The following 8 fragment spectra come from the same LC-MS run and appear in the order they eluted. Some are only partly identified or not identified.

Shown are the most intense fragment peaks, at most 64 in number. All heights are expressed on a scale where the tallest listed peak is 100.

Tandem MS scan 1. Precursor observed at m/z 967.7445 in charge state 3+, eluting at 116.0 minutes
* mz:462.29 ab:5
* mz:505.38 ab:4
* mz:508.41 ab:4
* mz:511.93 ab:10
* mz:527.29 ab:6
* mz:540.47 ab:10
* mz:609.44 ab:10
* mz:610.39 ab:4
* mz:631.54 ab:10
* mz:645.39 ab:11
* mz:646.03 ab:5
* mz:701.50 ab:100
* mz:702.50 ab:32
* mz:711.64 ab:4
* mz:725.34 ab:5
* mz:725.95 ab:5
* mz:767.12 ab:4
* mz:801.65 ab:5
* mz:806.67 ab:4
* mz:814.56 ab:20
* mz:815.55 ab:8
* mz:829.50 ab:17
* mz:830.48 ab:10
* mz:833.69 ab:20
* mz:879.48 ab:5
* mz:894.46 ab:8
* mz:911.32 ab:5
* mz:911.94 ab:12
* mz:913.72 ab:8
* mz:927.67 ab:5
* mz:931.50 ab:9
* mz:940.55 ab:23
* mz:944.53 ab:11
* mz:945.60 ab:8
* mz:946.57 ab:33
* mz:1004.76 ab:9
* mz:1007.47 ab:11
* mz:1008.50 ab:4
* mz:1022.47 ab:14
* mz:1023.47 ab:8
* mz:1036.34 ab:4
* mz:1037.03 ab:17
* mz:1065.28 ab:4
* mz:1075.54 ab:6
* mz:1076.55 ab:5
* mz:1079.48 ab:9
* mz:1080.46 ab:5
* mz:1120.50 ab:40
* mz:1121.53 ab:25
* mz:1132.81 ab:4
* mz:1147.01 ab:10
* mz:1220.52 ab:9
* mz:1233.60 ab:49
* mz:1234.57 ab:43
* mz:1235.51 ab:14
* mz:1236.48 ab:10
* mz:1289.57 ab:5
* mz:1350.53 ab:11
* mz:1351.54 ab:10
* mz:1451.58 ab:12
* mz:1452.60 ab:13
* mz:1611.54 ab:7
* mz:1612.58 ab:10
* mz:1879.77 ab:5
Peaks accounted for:
  462.29 y4
  609.44 y5 +F
  829.50 y7 +GY
  944.53 y8 +D
  1075.54 y9 +M
  1235.51 y10 +C[Carbamidomethyl]
  1350.53 y11 +D
  1451.58 y12 +T
  1611.54 y13 +C[Carbamidomethyl]
  806.67 y13 2+
  911.32 y15 2+ +PL
  527.29 b2 +[TMT6plex]-C[Carbamidomethyl]H
  894.46 b5 +M[Oxidation]GY
  1022.47 b6 +Q
  511.93 b6 2+
  1079.48 b7 +G
  540.47 b7 2+
  1289.57 b9 +PL
  645.39 b9 2+
  725.34 b10 2+ +C[Carbamidomethyl]
  833.69 b12 2+ +TD
  913.72 b13 2+ +C[Carbamidomethyl]
  1036.34 b15 2+ +MD
  610.39 y5 M+1
  830.48 y7 M+1
  945.60 y8 M+1
  1023.47 b6 M+1
  1080.46 b7 M+1
  1236.48 y10 M+1
  1351.54 y11 M+1
  1452.60 y12 M+1
Plausible peptides:
1) [TMT6plex]-C[Carbamidomethyl]HM[Oxidation]GYQGPLC[Carbamidomethyl]TDC[Carbamidomethyl]MDGYFSSLR as its M+1 isotope	99%
From protein: Protein disulfide isomerase CRELD2 (CRELD2, Q6UXH1)

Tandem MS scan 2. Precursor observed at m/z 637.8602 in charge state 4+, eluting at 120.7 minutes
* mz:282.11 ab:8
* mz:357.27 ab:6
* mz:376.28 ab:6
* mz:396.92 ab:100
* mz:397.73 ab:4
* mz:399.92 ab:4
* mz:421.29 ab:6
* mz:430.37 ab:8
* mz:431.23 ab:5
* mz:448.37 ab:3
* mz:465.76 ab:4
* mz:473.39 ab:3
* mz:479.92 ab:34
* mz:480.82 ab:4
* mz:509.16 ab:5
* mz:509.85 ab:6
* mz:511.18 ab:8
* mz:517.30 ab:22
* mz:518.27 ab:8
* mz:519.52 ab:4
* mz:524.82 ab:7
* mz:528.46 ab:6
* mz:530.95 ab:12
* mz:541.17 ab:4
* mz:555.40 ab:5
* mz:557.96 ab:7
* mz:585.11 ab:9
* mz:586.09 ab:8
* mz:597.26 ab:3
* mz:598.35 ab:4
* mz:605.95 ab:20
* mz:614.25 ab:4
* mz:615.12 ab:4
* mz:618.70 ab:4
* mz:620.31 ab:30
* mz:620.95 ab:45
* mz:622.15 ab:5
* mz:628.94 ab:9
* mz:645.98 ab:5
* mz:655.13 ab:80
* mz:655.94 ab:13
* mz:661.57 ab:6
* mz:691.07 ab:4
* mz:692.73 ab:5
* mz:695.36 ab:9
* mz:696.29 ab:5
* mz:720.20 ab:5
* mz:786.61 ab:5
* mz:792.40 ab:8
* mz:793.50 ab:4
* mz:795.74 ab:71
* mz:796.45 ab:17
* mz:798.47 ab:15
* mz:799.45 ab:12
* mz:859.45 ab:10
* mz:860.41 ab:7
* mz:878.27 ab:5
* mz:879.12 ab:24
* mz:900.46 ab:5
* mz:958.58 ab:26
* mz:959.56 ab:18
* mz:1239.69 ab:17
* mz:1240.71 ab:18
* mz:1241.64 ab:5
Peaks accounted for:
  598.35 y6
  695.36 y7 +P
  792.40 y8 +P
  396.92 y8 2+
  557.96 y12 2+
  655.13 y14 2+ +PP
  795.74 y17 2+ +PLA
  517.30 b3 +[TMT6plex]-EGT
  859.45 b6 +LTQ
  430.37 b6 2+
  958.58 b7 +V
  479.92 b7 2+
  585.11 b9 2+ +PL
  1239.69 b10 +A
  620.31 b10 2+
  518.27 b3 M+1
  696.29 y7 M+1
  793.50 y8 M+1
  860.41 b6 M+1
Plausible peptides:
1) [TMT6plex]-EGTLTQVPLAPPPPGAPPSPAPAR as its M+1 isotope	99%
From protein: Protein PRRC2A (PRRC2A, P48634)

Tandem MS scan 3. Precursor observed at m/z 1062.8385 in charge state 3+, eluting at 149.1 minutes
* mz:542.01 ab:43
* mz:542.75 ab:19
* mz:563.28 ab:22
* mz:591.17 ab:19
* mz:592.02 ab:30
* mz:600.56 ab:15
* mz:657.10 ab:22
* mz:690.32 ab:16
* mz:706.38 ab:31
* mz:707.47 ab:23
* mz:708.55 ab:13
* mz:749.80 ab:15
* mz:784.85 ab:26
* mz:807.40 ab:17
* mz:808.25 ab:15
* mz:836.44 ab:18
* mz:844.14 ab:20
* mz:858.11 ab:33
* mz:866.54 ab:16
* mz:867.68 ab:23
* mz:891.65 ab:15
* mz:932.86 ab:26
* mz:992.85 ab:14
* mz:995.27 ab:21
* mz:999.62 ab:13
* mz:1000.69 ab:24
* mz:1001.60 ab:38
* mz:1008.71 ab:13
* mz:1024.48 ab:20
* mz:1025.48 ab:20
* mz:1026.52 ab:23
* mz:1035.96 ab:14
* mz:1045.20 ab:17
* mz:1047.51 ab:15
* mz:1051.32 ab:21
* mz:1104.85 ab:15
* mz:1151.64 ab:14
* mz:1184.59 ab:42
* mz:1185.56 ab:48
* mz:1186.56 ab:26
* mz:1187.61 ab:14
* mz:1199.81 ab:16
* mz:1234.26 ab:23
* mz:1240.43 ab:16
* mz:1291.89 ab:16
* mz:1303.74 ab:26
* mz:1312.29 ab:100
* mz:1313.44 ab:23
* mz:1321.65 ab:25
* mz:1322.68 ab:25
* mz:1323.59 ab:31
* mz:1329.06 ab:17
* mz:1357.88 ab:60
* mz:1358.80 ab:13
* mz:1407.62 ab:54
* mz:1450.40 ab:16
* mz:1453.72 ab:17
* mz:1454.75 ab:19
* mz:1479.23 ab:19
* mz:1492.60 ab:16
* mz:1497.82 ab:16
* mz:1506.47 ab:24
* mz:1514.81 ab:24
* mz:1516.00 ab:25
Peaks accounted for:
  563.28 y4
  1024.48 y9
  1184.59 y10 +C[Carbamidomethyl]
  1321.65 y11 +H
  844.14 y14 2+ +SFM
  992.85 y17 2+ +IAN
  690.32 b4
  999.62 b7 +HTA
  1199.81 b9 +TV
  600.56 b9 2+
  657.10 b10 2+ +I
  1497.82 b12 +AN
  1000.69 b16 2+
  866.54 y7 or b14 2+
  1322.68 y11 M+1
Plausible peptides:
1) [TMT6plex]-NSVC[Carbamidomethyl]HTATVIANSFMHC[Carbamidomethyl]GTTSDQFLR as its M+3 isotope	40%
2) [TMT6plex]-NSVC[Carbamidomethyl]HTATVIAN[Deamidated]SFMHC[Carbamidomethyl]GTTSDQFLR as its M+2 isotope	15%
3) other	45%

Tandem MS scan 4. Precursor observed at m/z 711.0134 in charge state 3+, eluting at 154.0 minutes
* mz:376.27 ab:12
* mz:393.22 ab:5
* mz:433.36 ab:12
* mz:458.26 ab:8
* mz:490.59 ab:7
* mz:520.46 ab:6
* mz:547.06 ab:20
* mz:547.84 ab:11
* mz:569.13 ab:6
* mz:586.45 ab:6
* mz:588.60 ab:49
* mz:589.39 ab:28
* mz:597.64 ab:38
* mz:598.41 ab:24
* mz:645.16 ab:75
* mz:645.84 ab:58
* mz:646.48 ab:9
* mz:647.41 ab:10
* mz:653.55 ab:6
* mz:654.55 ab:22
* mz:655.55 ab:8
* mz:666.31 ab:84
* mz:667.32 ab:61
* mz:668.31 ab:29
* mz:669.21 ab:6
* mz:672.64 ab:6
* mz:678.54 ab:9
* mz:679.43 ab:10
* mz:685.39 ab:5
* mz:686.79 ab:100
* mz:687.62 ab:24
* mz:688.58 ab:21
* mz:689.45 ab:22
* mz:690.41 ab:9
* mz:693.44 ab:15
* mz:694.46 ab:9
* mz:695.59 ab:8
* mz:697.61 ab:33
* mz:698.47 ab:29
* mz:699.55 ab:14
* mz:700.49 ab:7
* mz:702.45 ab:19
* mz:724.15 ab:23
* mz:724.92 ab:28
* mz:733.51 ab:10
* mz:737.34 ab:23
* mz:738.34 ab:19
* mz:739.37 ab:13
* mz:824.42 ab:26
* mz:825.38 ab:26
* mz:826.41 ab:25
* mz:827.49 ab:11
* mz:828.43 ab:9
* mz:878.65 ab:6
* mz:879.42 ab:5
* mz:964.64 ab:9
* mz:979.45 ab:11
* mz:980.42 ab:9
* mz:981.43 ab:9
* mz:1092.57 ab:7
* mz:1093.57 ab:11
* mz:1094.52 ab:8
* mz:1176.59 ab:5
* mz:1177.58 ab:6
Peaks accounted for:
  569.13 y4
  666.31 y5 +P
  737.34 y6 +A
  824.42 y7 +S
  393.22 b1 +[TMT6plex]-Y
  979.45 b7
  1092.57 b8 +I
  597.64 b9 2+ +T
  697.61 b11 2+ +LS
  825.38 b14 2+ +APS
  588.60 b9-H2O 2+
  645.16 b10-H2O 2+
  547.06 b8 2+ or b3
Plausible peptides:
1) [TMT6plex]-YPGADMDITLSAPSFC[Carbamidomethyl]R as its M+1 isotope	90%
From protein: DEP domain-containing protein 1B (DEPDC1B, Q8WUY9)

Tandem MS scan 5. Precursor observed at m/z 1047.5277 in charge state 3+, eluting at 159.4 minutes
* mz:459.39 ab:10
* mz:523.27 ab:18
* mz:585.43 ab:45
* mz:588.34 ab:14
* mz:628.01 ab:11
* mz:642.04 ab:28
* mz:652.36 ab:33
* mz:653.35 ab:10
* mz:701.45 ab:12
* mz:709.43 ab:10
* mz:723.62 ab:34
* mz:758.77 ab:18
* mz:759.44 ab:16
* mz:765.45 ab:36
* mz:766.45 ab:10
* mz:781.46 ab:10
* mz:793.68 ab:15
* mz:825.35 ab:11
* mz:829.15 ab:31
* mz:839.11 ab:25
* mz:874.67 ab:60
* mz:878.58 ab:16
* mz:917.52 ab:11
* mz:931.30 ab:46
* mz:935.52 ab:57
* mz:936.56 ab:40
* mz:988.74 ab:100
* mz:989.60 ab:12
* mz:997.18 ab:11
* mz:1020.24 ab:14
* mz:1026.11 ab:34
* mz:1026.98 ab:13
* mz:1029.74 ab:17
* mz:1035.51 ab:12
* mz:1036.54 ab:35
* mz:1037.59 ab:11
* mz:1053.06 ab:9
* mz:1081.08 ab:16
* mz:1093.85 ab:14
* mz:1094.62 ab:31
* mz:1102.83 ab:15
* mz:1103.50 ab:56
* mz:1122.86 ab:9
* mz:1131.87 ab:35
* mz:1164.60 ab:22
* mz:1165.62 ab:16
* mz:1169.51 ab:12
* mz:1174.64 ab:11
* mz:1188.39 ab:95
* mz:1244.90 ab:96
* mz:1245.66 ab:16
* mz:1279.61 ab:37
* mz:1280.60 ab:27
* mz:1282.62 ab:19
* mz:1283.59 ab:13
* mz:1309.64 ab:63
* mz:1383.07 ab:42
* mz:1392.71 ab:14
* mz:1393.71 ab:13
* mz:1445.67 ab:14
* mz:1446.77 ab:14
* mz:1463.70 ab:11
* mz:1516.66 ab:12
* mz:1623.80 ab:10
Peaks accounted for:
  523.27 y2 +M[Oxidation]K[TMT6plex]
  652.36 y3 +E
  765.45 y4 +L
  878.58 y5 +L
  935.52 y6 +G
  1036.54 y7 +T
  1164.60 y8 +Q
  1279.61 y9 +D
  1392.71 y10 +L
  1463.70 y11 +A
  1623.80 y12 +C[Carbamidomethyl]
  588.34 b4
  759.44 b12 2+
  874.67 b14 2+ +C[Carbamidomethyl]A
  931.30 b15 2+ +L
  988.74 b16 2+ +D
  1053.06 b17 2+ +Q
  1103.50 b18 2+ +T
  1131.87 b19 2+ +G
  1188.39 b20 2+ +L
  1244.90 b21 2+ +L
  1309.64 b22 2+ +E
  1383.07 b23 2+ +M[Oxidation]
  917.52 y6-H2O
  1445.67 y11-H2O
  1094.62 b18-H2O 2+
  839.11 y13-H2O 2+ or b13 2+
  653.35 y3 M+1
  766.45 y4 M+1
  936.56 y6 M+1
  1037.59 y7 M+1
  1165.62 y8 M+1
  1280.60 y9 M+1
  1393.71 y10 M+1
Plausible peptides:
1) [TMT6plex]-TAAN[Deamidated]GHC[Carbamidomethyl]IDIYAC[Carbamidomethyl]ALDQTGLLEM[Oxidation]K[TMT6plex]	70%
2) [TMT6plex]-TAANGHC[Carbamidomethyl]IDIYAC[Carbamidomethyl]ALDQTGLLEM[Oxidation]K[TMT6plex] as its M+1 isotope	15%
From protein: Protein transport protein Sec23B (SEC23B, Q15437)

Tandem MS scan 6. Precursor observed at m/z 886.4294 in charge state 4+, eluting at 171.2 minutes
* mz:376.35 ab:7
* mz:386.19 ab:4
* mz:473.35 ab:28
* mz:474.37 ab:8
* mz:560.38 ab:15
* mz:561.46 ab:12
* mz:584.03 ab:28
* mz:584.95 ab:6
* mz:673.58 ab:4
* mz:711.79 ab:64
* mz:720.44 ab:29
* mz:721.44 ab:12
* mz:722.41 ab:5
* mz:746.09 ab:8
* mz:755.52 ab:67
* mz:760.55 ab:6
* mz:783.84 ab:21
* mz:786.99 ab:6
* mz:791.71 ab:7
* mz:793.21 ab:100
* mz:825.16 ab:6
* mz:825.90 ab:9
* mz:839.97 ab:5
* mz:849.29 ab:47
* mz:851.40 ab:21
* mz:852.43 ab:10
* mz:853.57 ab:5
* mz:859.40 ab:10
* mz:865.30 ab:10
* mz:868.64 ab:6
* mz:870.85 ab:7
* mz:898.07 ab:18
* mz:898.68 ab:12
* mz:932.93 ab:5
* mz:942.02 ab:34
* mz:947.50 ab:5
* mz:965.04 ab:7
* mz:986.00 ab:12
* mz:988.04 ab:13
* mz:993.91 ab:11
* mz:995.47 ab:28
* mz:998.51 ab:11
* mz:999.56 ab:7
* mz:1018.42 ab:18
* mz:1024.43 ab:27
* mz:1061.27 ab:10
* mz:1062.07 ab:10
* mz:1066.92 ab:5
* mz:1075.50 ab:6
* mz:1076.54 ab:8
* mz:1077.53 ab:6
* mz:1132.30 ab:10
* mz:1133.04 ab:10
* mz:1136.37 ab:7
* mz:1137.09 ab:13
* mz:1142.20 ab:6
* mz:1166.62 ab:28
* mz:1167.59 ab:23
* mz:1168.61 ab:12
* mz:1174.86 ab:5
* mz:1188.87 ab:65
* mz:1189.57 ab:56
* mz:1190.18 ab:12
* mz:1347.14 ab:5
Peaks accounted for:
  376.35 y1 +K[TMT6plex]
  473.35 y2 +P
  560.38 y3 +S
  720.44 y4 +C[Carbamidomethyl]
  851.40 y5 +M
  998.51 y6 +F
  1166.62 y8 +PA
  584.03 y8 2+
  1061.27 y16 2+
  760.55 b12 2+
  859.40 b14 2+ +PT
  1066.92 b17 2+ +YHD
  755.52 b18 3+ +M
  1188.87 b19 2+ +L
  793.21 b19 3+
  849.29 b21 3+ +PA
  942.02 b23 3+ +FM
  1024.43 b25 3+ +C[Carbamidomethyl]S
  711.79 b11 2+ or b17 3+
  898.07 y21 3+ or b22 3+
  995.47 a8 or b24 3+
  474.37 y2 M+1
  999.56 y6 M+1
  1167.59 y8 M+1
Plausible peptides:
1) [TMT6plex]-GASQ[Deamidated]FMGNVYHPPTYHDMLPAFMC[Carbamidomethyl]SPK[TMT6plex]	75%
2) [TMT6plex]-GASQFMGN[Deamidated]VYHPPTYHDMLPAFMC[Carbamidomethyl]SPK[TMT6plex]	10%
3) [TMT6plex]-GASQFMGNVYHPPTYHDMLPAFMC[Carbamidomethyl]SPK[TMT6plex] as its M+1 isotope	5%
From protein: Protein PRRC2B (PRRC2B, Q5JSZ5)

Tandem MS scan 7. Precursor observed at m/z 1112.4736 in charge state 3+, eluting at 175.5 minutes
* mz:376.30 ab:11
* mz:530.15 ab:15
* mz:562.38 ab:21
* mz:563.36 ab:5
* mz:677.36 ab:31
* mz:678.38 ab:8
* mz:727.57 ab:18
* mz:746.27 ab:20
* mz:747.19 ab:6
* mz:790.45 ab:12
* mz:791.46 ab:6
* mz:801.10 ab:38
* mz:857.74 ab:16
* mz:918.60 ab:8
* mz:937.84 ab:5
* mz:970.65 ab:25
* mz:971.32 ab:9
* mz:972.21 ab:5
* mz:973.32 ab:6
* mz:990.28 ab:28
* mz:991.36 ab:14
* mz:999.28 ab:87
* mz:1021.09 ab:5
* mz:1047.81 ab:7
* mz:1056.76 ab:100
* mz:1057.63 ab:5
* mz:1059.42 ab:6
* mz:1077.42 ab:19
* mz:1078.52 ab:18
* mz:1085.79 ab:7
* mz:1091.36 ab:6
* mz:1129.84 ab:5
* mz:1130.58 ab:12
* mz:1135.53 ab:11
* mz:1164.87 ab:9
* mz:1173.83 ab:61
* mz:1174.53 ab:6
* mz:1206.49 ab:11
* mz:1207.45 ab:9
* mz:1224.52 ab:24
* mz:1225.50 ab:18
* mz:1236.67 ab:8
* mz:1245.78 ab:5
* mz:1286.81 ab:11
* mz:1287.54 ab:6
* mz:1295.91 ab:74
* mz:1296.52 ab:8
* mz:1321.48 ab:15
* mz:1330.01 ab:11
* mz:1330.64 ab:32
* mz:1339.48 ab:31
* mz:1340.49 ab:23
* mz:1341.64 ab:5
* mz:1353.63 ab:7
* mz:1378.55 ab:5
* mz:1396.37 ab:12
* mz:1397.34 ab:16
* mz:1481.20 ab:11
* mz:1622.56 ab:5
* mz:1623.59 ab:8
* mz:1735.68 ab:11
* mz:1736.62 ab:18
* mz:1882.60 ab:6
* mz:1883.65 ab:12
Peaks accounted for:
  376.30 y1 +K[TMT6plex]
  562.38 y2 +W
  677.36 y3 +D
  790.45 y4 +I
  918.60 y5 +Q
  1078.52 y6 +C[Carbamidomethyl]
  1135.53 y7 +G
  1236.67 y8 +T
  727.57 y10 2+ +GC[Carbamidomethyl]
  801.10 y11 2+ +M[Oxidation]
  999.28 y15 2+
  1056.76 y16 2+ +D
  1173.83 y18 2+ +SF
  1295.91 y20 2+ +PF
  746.27 b7
  990.28 b9 +PF
  1077.42 b10 +S
  1224.52 b11 +F
  1339.48 b12 +D
  1622.56 b15 +GPE
  1735.68 b16 +I
  1882.60 b17 +M[Oxidation]
  1330.01 b24 2+
  973.32 b9-NH3
  1059.42 b10-H2O
  1206.49 b11-H2O
  1321.48 b12-H2O
  970.65 y14 2+ or b18 2+
  1396.37 b13 or y22 2+
  563.36 y2 M+1
  678.38 y3 M+1
  791.46 y4 M+1
  991.36 b9 M+1
  1207.45 b11-H2O M+1
  1225.50 b11 M+1
  1340.49 b12 M+1
Plausible peptides:
1) SEPDDSDPFSFDGPEIM[Oxidation]GC[Carbamidomethyl]TGC[Carbamidomethyl]QIDWK[TMT6plex]	99%
From protein: Nucleosome assembly protein 1-like 1 (NAP1L1, P55209)

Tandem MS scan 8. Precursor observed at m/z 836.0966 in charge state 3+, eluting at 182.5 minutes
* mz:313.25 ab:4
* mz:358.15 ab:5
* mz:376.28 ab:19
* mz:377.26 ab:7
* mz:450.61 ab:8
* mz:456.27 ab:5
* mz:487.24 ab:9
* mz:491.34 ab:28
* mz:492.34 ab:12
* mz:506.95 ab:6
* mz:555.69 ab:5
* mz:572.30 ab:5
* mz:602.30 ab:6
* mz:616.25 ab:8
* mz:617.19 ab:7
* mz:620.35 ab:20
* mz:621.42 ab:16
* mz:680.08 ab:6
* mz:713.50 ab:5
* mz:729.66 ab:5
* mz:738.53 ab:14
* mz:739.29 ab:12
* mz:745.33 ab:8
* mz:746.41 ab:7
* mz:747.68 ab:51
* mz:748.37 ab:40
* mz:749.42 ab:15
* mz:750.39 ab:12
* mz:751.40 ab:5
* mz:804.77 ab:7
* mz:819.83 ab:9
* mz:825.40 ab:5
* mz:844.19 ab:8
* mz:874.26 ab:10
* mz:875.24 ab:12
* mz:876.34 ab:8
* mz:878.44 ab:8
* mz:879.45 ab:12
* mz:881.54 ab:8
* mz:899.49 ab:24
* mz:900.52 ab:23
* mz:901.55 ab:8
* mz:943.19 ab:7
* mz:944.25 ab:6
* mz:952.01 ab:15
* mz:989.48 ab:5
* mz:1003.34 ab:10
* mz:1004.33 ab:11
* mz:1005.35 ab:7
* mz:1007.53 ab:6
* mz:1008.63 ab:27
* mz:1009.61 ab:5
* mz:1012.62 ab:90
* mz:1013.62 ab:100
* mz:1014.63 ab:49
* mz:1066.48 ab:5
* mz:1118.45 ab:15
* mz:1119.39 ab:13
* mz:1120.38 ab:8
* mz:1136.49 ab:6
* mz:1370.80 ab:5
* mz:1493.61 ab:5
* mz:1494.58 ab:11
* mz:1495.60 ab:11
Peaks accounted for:
  376.28 y1 +K[TMT6plex]
  491.34 y2 +D
  620.35 y3 +E
  749.42 y4 +E
  878.44 y5 +E
  1007.53 y6 +E
  1136.49 y7 +E
  1493.61 y10 +PME
  747.68 y10 2+
  456.27 b2 +[TMT6plex]-IL
  713.50 b5 +GSL
  899.49 b7 +DA
  1012.62 b8 +L
  602.30 y3-H2O
  989.48 y6-H2O
  1118.45 y7-H2O
  738.53 y10-H2O 2+
  881.54 b7-H2O
  377.26 y1 M+1
  492.34 y2 M+1
  1119.39 y7-H2O M+1
Plausible peptides:
1) [TMT6plex]-ILGSLDALPMEEEEEEDK[TMT6plex] as its M+1 isotope	99%
From protein: Cell division cycle-associated protein 7 (CDCA7, Q9BWT1)

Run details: In terms of species, the sample is from Homo sapiens. Sample conditions: run type: fraction series; strain: Jurkat; material: cells; health: T-cell acute lymphoblastic leukemia cell line; time: 4 hours; tmt channels: vehicle (DMSO) x3, ALV1 1 µM, ALV2 1 µM; fraction: 3. Peptides were generated by digestion with trypsin. Recorded with CID fragmentation (instrument: Orbitrap Fusion Lumos). MS2 resolution: low (0.5 m/z tolerance).